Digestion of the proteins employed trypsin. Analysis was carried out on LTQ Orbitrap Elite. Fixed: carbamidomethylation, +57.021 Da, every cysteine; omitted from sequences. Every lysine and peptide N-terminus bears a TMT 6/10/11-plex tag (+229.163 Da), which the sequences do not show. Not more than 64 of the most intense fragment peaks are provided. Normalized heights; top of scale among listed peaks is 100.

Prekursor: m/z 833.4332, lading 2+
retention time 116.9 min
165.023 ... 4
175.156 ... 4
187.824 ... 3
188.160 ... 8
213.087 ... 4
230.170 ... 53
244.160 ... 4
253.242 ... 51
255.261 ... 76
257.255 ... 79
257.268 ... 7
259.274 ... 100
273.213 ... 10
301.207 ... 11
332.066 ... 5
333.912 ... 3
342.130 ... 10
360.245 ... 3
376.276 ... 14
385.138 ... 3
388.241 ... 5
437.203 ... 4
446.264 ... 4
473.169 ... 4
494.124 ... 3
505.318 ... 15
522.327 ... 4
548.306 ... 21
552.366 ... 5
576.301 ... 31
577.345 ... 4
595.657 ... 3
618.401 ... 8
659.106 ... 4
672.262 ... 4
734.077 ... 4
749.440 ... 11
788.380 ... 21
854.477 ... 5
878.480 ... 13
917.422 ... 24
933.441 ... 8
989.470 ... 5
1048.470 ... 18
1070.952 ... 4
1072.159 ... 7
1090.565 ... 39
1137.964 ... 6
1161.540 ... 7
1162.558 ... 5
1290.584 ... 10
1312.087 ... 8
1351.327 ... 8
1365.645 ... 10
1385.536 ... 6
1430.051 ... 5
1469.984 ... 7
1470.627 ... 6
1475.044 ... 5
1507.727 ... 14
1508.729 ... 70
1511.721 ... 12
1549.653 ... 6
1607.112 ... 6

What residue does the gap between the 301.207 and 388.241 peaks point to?
The interval measures 87.034 and matches serine (S), residue mass 87.032.

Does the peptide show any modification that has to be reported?
Negative.

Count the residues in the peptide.
Peptide length = 11 residues.

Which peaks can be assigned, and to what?
y1	376.276
y2	505.318
y3	618.401
y4	749.440
y5	878.480
y7	1090.565
y10	1365.645
b1	301.207
b2	388.241
b4	576.301
b6	788.380
b7	917.422
b8	1048.470
b9	1161.540
b10	1290.584
a1	273.213
a2	360.245
a4	548.306
PDE internal	342.130
MPDE internal	473.169
intact tag	230.170

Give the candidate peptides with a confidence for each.
ASGMPDEMIEK (confidence 99%)

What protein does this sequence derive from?
Uncharacterized protein (MGAL_10B067292, A0A8B6BK61), residues 24 to 34.

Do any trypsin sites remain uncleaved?
None.

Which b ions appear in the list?
b1, b2, b4, b6, b7, b8, b9 and b10.

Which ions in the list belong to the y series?
y1, y2, y3, y4, y5, y7 and y10.